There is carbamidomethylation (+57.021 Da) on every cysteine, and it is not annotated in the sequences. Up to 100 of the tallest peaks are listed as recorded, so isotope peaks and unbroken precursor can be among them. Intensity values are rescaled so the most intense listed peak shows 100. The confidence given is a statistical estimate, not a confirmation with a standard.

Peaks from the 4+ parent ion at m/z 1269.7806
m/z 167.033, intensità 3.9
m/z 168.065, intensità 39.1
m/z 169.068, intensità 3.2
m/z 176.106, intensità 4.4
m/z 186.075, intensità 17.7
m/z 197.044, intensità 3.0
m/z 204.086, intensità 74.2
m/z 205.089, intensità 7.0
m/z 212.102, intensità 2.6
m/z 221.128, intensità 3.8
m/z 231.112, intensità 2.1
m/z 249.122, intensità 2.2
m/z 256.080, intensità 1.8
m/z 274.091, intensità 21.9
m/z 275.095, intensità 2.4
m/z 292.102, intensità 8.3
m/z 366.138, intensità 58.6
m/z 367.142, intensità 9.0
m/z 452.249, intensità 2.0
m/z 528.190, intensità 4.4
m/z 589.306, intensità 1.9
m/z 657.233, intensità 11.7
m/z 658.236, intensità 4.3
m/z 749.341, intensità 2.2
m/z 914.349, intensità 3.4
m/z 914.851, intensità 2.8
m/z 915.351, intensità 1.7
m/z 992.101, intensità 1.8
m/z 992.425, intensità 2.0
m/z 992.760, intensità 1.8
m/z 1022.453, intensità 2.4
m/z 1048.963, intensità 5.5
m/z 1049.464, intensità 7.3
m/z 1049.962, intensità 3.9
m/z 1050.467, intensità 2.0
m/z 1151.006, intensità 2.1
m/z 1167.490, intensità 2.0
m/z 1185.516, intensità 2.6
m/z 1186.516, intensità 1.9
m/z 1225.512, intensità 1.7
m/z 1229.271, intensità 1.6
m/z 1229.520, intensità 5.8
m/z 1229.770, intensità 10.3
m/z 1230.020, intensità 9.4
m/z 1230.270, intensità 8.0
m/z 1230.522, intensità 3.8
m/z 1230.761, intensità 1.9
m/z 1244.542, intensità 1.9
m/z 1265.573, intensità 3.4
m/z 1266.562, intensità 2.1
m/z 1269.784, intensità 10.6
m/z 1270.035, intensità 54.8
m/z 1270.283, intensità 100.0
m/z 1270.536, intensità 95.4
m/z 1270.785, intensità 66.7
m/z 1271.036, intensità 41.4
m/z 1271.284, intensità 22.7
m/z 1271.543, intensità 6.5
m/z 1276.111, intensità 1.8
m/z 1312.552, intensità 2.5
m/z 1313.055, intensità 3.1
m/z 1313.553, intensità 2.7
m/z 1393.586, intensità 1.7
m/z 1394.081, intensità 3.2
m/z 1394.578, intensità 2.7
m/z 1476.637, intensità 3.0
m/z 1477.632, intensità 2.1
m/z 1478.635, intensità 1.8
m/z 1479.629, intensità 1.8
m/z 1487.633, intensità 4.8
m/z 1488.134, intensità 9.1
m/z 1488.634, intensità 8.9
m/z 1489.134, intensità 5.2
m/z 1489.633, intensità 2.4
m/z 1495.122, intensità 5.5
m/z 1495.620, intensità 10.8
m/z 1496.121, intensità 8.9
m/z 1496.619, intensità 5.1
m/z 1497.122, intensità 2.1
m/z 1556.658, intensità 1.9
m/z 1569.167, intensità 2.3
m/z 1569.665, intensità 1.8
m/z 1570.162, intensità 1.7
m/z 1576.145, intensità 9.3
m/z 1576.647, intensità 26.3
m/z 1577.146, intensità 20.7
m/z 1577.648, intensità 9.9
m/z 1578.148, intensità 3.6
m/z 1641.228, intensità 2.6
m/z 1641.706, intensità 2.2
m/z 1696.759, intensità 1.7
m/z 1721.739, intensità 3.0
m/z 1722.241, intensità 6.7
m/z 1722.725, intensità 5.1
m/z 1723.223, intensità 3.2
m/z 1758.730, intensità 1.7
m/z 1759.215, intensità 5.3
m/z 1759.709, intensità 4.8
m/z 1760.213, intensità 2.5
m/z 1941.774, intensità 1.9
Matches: no confident match
Observed mass: 5075.093 Da

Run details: Protein digestion was performed with trypsin. Fragmentation | HCD.